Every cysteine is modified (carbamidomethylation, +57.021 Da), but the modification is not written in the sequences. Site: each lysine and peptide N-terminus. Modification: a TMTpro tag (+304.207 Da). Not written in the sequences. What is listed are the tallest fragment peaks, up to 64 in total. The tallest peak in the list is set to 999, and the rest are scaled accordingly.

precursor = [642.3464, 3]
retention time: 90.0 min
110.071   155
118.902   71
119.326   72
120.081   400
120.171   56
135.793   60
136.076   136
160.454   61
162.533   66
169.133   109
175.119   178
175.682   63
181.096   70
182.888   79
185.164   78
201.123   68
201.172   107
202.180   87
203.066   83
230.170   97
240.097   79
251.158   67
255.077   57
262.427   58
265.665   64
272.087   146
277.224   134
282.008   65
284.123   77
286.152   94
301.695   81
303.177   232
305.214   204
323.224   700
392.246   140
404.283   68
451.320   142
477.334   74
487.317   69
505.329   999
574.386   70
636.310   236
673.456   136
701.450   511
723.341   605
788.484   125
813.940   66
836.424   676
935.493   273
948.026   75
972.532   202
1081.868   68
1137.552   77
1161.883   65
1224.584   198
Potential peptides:
  SLPVSDSVLSGFEQR: 99%
PTMs: only the fixed ones; Chemical formula: C78[13C]7H138N20[15N]2O28; Error: -2.7 ppm; Intensity explained: 63%; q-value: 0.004; From protein: Complement component C8 gamma chain (C8G, P07360); Observed mass: 1924.017 Da
Fragment annotation: 175.12: y1, 303.18: y2, 636.31: y5, 723.34: y6, 836.42: y7, 935.49: y8, 1137.55: y10, 1224.58: y11, 392.25: b1, 505.33: b2, 701.45: b4, 788.48: b5, 286.15: y2-NH3, 487.32: b2-H2O, 972.53: b7-H2O, 477.33: a2, 574.39: a3, 673.46: a4, 201.12: int LS, 203.07: int SD, 120.08: Imm-F, 305.21: cleaved tag

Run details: Sample from Homo sapiens. The proteins underwent trypsin digestion. Precursors were fragmented using HCD; instrument: Orbitrap Exploris 480.